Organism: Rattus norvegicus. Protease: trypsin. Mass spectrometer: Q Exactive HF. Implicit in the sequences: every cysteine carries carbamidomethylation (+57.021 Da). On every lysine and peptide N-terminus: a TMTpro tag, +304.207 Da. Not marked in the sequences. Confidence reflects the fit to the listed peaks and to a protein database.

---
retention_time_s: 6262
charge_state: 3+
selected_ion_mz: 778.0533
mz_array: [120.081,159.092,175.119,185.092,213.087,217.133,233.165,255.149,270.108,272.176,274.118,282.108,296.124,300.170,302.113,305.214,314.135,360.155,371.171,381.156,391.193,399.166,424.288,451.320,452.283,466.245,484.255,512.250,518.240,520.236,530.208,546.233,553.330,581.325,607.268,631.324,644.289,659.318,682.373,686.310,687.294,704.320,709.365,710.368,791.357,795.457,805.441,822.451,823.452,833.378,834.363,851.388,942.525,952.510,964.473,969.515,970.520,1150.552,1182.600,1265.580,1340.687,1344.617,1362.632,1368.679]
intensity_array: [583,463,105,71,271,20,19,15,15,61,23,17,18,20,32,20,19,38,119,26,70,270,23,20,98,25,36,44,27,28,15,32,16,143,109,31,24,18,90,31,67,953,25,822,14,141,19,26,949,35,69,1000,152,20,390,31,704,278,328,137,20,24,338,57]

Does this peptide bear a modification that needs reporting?
No.

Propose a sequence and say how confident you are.
FEELFPDWIFPSESER (confidence 99%)

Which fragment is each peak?
* 120.081 = immonium F
* 159.092 = immonium W
* 175.119 = y1
* 185.092 = internal PS
* 213.087 = internal PD
* 272.176 = internal WI-CO
* 274.118 = internal DW-CO
* 296.124 = internal PSE-H2O
* 300.170 = internal WI
* 302.113 = internal DW
* 305.214 = tag ion
* 314.135 = internal PSE
* 360.155 = internal FPD
* 391.193 = y3
* 399.166 = internal PDW
* 424.288 = a1
* 452.283 = b1
* 512.250 = internal PDWI
* 520.236 = y4
* 530.208 = internal PSESE
* 546.233 = internal FPDW
* 553.330 = a2
* 581.325 = b2
* 607.268 = y5
* 659.318 = internal PDWIF
* 682.373 = a3
* 686.310 = y6-H2O
* 687.294 = y6-NH3
* 704.320 = y6
* 710.368 = b3
* 795.457 = a4
* 805.441 = b4-H2O
* 823.452 = b4
* 833.378 = y7-H2O
* 834.363 = y7-NH3
* 851.388 = y7
* 942.525 = a5
* 952.510 = b5-H2O
* 964.473 = y8
* 970.520 = b5
* 1150.552 = y9
* 1182.600 = b7
* 1265.580 = y10
* 1340.687 = a8
* 1344.617 = y11-H2O
* 1362.632 = y11
* 1368.679 = b8

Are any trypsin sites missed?
Count: 0.